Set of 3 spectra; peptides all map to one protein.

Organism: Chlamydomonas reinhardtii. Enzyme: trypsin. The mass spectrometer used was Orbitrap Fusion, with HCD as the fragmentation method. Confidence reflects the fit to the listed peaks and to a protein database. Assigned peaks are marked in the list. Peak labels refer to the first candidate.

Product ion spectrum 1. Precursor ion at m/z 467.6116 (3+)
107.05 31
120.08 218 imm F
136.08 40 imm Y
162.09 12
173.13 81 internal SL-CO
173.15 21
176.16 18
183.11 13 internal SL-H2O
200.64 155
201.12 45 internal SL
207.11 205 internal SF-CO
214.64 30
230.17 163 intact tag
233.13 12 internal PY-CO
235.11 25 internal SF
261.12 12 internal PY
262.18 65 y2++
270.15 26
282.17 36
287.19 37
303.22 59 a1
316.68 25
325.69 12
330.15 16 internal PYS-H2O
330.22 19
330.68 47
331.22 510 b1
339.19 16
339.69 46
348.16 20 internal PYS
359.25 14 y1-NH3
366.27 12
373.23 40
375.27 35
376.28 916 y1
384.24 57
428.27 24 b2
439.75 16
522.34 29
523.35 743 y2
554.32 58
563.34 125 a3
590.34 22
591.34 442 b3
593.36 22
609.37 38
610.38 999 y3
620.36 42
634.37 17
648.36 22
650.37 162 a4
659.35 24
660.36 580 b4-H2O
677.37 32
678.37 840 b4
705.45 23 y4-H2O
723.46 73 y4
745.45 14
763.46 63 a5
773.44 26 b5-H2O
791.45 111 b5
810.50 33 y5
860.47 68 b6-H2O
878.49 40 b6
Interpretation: [TMT6plex]-TPYSLSFK[TMT6plex]
Reliability: confident

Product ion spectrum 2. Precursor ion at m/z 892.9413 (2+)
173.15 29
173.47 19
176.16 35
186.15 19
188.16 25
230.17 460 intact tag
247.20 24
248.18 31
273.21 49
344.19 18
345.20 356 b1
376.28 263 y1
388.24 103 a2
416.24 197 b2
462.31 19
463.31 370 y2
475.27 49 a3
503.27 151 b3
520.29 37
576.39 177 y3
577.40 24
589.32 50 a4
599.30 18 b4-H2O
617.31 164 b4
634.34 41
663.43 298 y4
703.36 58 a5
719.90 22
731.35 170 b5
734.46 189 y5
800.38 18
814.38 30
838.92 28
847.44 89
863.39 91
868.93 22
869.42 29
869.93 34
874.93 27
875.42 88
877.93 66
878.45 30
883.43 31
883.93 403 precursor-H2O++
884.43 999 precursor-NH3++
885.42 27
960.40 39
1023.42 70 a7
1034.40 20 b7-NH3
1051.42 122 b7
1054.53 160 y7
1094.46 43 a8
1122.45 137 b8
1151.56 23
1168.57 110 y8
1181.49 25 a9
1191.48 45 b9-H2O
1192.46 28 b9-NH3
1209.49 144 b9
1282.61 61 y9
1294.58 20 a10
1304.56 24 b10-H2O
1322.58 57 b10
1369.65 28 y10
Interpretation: [TMT6plex]-DASNNC[Carbamidomethyl]C[Carbamidomethyl]ASLSK[TMT6plex]
Reliability: confident

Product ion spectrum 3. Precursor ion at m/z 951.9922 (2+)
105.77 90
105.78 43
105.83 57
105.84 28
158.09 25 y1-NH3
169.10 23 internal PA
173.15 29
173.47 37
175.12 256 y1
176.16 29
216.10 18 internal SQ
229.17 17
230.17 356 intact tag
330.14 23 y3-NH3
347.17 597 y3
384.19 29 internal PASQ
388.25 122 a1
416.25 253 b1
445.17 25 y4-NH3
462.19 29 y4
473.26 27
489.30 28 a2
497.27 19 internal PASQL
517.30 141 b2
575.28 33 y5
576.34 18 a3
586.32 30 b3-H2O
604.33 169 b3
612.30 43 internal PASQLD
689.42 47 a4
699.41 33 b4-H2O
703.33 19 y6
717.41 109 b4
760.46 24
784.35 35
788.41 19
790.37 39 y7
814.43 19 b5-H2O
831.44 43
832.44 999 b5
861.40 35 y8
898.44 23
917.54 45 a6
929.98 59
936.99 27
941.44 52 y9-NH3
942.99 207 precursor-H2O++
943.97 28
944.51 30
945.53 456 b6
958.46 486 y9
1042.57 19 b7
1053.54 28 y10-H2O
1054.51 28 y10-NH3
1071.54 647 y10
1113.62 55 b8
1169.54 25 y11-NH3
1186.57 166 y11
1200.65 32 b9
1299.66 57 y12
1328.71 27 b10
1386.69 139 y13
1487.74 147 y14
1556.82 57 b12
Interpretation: [TMT6plex]-WTSIDIPASQLDGDR
Reliability: confident

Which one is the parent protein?
Pherophorin domain-containing protein (CHLRE_02g094450v5, A0A2K3E1H8).

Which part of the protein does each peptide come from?
DASNNCCASLSK (109-120), WTSIDIPASQLDGDR (169-183), TPYSLSFK (651-658).

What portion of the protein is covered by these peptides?
Coverage: 35 of 819 residues, 4%.